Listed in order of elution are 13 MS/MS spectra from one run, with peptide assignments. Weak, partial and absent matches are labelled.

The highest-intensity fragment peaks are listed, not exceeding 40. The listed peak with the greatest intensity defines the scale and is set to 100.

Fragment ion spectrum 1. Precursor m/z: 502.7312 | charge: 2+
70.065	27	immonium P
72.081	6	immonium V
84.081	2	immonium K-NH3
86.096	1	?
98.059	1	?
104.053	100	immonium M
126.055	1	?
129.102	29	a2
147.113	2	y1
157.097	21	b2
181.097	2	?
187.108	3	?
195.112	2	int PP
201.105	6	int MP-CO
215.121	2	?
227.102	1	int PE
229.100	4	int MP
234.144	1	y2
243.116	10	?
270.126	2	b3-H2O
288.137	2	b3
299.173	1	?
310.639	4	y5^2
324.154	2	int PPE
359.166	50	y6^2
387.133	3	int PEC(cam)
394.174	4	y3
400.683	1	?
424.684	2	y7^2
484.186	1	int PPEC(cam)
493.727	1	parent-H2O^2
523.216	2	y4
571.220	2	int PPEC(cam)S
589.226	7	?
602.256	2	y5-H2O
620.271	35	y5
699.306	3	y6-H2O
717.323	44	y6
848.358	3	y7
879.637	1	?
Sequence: GVMPPEC(cam)SK (0.99)
Matched intensity: 92%; Bond coverage: 7 of 8; From protein: Probable xyloglucan endotransglucosylase/hydrolase protein 26 (XTH26, Q9SVV2); Measured neutral mass: 1003.448 Da; Order taken from the database: G1-V2

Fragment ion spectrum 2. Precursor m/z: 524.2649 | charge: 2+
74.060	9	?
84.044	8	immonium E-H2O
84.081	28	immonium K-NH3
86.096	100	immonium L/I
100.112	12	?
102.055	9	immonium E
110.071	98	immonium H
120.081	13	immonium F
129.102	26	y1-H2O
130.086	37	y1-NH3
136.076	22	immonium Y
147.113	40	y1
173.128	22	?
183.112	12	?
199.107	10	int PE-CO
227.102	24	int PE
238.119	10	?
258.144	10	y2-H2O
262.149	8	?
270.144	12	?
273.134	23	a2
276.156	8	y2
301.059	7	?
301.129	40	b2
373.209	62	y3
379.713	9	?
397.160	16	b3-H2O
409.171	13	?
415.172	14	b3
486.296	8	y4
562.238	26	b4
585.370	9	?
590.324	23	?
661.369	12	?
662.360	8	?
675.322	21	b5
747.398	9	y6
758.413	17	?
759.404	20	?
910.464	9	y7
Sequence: HYNFLPEK (0.99)
Matched intensity: 77%; Bond coverage: 7 of 7; Measured neutral mass: 1046.515 Da; Order taken from the database: none

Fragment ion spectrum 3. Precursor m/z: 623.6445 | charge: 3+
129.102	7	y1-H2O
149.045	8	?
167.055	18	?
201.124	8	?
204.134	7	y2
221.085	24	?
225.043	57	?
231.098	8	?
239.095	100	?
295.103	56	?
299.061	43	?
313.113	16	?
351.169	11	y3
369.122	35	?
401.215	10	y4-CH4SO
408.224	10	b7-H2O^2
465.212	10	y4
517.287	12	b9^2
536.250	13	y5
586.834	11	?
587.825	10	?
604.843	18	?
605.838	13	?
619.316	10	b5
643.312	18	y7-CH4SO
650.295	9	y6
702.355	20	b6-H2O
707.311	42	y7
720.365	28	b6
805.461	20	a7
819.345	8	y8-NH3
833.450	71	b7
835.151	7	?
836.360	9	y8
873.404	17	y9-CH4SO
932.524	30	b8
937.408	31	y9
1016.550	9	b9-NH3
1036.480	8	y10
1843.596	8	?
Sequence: FRDTVTLVTEGNANM(ox)GK (0.99)
Matched intensity: 48%; Bond coverage: 11 of 16; From protein: Receptor-like kinase TMK3 (TMK3, Q9SIT1); Measured neutral mass: 1867.912 Da; Order taken from the database: F1-V5, G16-K17

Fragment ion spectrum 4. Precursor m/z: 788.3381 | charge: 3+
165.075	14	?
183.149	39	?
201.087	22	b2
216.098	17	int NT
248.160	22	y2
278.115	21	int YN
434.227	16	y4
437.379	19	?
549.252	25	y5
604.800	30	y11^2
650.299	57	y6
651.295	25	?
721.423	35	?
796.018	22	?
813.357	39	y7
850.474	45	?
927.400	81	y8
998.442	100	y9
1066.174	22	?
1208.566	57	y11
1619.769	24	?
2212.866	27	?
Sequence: EAYNSC(cam)NTTNPLANYTDGETK (0.90)
Matched intensity: 64%; Bond coverage: 9 of 20; Measured neutral mass: 2361.992 Da; Order taken from the database: E1-A2, Y3-N10, P11-L12, G18-E19, T20-K21

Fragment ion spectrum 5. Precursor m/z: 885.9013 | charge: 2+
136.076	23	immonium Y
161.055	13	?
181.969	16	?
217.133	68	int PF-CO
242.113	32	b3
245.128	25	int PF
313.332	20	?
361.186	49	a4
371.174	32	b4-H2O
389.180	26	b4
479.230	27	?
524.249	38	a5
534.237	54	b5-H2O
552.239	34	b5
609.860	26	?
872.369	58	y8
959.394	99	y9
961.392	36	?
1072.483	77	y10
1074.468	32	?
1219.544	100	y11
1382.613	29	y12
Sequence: SGPFYFISGANGHC(cam)EK (0.90)
Matched intensity: 81%; Bond coverage: 6 of 15; Measured neutral mass: 1769.788 Da; Order taken from the database: S1-P3, G9-K16

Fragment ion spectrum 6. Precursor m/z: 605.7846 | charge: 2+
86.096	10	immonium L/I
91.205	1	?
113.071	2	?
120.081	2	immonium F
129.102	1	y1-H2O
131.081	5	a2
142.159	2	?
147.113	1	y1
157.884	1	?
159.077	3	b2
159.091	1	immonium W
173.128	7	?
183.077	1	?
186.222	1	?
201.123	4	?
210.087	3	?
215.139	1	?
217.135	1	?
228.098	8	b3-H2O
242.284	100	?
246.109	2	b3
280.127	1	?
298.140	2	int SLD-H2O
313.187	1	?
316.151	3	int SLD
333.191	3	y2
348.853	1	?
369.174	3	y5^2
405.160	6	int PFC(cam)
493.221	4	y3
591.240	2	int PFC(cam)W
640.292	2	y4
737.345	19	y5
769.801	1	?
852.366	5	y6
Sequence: ASSLDPFC(cam)WK (0.99)
Matched intensity: 38%; Bond coverage: 8 of 9; Measured neutral mass: 1209.555 Da; Order taken from the database: A1-S2

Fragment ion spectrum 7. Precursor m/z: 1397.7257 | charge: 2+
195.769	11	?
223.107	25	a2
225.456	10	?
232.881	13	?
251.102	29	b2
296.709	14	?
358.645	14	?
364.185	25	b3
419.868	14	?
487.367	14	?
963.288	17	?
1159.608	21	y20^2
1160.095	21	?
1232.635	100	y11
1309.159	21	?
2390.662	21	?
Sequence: SYILPLDDQQYLLPHTSLVQDAHK (0.60); none of these (0.40)
Measured neutral mass: 2793.437 Da

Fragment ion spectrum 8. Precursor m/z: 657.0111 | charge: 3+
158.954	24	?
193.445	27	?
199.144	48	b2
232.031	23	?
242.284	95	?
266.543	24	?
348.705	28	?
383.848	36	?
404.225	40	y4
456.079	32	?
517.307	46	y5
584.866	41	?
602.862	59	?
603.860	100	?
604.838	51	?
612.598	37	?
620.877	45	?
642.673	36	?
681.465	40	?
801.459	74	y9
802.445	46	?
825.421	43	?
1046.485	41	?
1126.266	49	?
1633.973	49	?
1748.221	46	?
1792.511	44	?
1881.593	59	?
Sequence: VVLC(cam)FTTSPYGGAVLSAAR (0.60); none of these (0.40)
Measured neutral mass: 1968.011 Da

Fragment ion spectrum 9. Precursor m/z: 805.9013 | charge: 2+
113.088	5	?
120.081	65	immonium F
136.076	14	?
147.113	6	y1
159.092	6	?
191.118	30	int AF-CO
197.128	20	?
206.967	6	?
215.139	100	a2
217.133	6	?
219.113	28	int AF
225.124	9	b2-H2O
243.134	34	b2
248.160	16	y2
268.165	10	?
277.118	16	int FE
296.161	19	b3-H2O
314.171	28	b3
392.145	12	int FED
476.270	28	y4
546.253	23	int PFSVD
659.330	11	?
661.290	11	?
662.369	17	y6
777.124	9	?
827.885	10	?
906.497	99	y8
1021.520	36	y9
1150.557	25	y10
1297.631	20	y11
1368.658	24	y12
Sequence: EIAFEDPFSVDITK (0.99)
Matched intensity: 86%; Bond coverage: 9 of 13; Measured neutral mass: 1609.788 Da; Order taken from the database: E1-I2, P7-F8, S9-V10, D11-I12

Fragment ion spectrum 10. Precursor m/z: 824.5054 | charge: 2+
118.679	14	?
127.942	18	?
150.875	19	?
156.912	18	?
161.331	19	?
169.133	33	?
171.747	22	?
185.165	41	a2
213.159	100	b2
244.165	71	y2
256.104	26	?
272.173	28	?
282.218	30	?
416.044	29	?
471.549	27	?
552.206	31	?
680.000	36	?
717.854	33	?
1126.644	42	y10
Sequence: IVLPVNALQELTLPK (0.60); none of these (0.40)
Measured neutral mass: 1646.996 Da

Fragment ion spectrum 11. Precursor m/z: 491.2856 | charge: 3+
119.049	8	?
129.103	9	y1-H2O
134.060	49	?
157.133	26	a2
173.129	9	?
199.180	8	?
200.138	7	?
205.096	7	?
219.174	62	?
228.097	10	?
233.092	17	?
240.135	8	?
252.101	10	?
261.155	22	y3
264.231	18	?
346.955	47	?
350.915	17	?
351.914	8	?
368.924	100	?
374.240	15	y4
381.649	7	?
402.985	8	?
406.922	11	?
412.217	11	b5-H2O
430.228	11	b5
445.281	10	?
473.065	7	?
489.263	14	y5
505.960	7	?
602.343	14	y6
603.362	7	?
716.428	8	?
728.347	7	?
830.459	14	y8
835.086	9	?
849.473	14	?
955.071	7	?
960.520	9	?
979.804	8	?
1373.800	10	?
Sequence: AISSAIVDLIDLGGK (0.90)
Matched intensity: 21%; Bond coverage: 6 of 14; Measured neutral mass: 1470.835 Da; Order taken from the database: A1-A5, I6-V7, D8-L9, G13-K15

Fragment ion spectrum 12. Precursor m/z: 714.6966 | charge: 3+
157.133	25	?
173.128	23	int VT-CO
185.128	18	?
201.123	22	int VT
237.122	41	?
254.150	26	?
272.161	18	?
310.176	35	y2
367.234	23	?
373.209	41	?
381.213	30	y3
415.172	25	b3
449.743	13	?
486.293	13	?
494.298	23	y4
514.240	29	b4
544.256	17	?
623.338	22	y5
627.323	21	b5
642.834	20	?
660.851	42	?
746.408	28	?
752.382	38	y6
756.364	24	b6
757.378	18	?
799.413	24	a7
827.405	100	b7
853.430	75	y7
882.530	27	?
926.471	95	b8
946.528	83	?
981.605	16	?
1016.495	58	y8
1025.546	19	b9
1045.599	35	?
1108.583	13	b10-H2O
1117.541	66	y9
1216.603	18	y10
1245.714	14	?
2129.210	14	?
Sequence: YNHVLEAVVTYTEELAYK (0.99)
Matched intensity: 59%; Bond coverage: 14 of 17; Measured neutral mass: 2141.068 Da; Order taken from the database: Y1-H3, Y17-K18
Further peaks fit a co-eluting peptide: AISLVSLLM(ox)LPEK/2 at m/z 715.42, with b2 185.128, b3 272.161, y3 373.209, y4 486.293, y6 746.408, y8 946.528, y9 1045.599, y11 1245.714

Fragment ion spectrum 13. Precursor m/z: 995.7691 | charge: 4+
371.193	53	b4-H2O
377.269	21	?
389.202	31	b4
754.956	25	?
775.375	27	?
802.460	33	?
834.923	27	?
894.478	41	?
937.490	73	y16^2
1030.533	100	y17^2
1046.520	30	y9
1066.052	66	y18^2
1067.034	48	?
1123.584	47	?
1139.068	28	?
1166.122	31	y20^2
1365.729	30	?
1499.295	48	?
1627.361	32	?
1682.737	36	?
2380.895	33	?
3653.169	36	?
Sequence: STTVPEIGSLPGIYSFSLAWSEIQTLRPAIENPYSR (0.60); none of these (0.40)
Measured neutral mass: 3979.047 Da

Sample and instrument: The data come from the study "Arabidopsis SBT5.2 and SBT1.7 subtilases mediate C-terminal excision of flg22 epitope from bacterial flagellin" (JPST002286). The sample: organism: Arabidopsis thaliana; strain: Columbia; material: native 2D gel piece of submerged culture medium; genotype: wild type; medium: B5 liquid medium with 1% sucrose; extract: in-gel Lys-C/trypsin digest. Peptides were produced with trypsin as the protease. How were the spectra acquired? On Q Exactive, using HCD.